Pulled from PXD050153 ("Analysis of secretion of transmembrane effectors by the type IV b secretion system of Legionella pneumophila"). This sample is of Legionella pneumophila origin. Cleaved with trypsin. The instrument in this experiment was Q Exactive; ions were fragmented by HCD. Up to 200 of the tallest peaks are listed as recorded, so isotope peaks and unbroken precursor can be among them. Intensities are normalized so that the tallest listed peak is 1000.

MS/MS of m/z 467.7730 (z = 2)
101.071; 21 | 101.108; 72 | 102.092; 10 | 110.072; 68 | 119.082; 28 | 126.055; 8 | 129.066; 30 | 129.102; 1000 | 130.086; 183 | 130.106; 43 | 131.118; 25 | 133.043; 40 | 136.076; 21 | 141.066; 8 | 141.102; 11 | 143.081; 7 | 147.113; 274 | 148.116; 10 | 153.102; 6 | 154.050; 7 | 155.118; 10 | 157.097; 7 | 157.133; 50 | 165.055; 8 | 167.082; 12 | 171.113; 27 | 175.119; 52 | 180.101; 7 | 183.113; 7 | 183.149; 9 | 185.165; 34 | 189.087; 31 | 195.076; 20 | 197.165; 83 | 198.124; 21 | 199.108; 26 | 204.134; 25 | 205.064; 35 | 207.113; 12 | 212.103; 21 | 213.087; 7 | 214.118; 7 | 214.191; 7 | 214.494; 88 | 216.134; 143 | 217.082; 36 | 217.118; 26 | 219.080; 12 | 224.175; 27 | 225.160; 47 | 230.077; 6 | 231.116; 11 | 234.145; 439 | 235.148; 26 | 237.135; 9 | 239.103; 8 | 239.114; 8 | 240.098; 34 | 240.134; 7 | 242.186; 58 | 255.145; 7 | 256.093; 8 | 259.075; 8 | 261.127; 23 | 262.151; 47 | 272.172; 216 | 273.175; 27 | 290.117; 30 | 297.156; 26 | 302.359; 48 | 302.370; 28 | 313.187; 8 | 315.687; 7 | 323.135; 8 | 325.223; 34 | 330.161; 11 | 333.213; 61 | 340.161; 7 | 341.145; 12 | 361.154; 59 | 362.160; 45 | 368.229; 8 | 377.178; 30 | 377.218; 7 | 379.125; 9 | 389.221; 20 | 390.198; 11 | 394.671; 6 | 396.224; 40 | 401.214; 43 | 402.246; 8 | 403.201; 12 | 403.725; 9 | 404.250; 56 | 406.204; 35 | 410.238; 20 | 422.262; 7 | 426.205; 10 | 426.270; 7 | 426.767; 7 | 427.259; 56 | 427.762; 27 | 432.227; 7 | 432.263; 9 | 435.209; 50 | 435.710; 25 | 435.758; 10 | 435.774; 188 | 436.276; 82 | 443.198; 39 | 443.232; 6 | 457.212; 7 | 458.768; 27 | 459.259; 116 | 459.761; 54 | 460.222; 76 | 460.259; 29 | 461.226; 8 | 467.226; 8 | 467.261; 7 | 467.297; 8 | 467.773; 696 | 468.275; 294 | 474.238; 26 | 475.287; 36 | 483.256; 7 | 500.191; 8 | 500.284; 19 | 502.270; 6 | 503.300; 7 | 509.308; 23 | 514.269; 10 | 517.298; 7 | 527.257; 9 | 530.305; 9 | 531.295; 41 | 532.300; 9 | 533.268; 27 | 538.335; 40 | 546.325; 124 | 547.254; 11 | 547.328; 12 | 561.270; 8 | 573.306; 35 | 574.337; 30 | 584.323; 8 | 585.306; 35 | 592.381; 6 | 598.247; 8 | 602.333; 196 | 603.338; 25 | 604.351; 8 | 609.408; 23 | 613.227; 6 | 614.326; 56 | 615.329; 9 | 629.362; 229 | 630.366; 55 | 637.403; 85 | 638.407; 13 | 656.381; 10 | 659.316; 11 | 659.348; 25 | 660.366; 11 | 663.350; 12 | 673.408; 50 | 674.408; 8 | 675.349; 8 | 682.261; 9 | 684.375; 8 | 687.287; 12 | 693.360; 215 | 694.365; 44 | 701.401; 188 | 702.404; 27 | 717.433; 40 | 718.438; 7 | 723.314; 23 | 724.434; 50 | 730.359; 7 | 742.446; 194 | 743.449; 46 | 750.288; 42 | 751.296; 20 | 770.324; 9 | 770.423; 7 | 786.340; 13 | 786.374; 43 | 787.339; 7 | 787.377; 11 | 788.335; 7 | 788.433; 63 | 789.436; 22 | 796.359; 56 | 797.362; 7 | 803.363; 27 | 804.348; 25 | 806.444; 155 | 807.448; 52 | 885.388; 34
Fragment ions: [(147.113, "y1"), (234.145, "y2"), (333.213, "y3"), (404.250, "y4"), (475.287, "y5"), (546.325, "y6"), (693.360, "y7"), (806.444, "y8"), (403.725, "y8++"), (242.186, "b2"), (389.221, "b3"), (531.295, "b5"), (602.333, "b6"), (701.401, "b7"), (788.433, "b8"), (129.102, "y1-H2O"), (130.086, "y1-NH3"), (216.134, "y2-H2O"), (217.118, "y2-NH3"), (629.362, "y7-CH4SO"), (675.349, "y7-H2O"), (742.446, "y8-CH4SO"), (224.175, "b2-H2O"), (225.160, "b2-NH3"), (325.223, "b3-CH4SO"), (443.232, "b4-NH3"), (467.297, "b5-CH4SO"), (514.269, "b5-NH3"), (538.335, "b6-CH4SO"), (584.323, "b6-H2O"), (585.306, "b6-NH3"), (637.403, "b7-CH4SO"), (684.375, "b7-NH3"), (724.434, "b8-CH4SO"), (770.423, "b8-H2O"), (101.108, "a1"), (214.191, "a2"), (503.300, "a5"), (574.337, "a6"), (673.408, "a7"), (435.774, "p-CH4SO++"), (458.768, "p-H2O++"), (459.259, "p-NH3++"), (467.773, "p++"), (214.118, "internal AAA"), (290.117, "internal M[+15.9949]AA"), (313.187, "internal AAAV"), (361.154, "internal M[+15.9949]AAA"), (403.201, "internal LM[+15.9949]AA"), (130.106, "y1-H2O 13C"), (148.116, "y1 13C"), (235.148, "y2 13C"), (436.276, "p-CH4SO++ 13C"), (459.761, "p-NH3++ 13C"), (460.259, "p-NH3++ 13C2"), (468.275, "p++ 13C"), (532.300, "b5 13C"), (547.328, "y6 13C"), (603.338, "b6 13C"), (630.366, "y7-CH4SO 13C"), (638.407, "b7-CH4SO 13C"), (674.408, "a7 13C"), (694.365, "y7 13C"), (702.404, "b7 13C"), (743.449, "y8-CH4SO 13C"), (789.436, "b8 13C"), (807.448, "y8 13C")]
Sequence: KLM[+15.9949]AAAVSK 99%
Mods: oxidation on M3; Error: -0.3 ppm; Explained intensity: 68%; Species: Legionella pneumophila; Neutral mass: 933.531 Da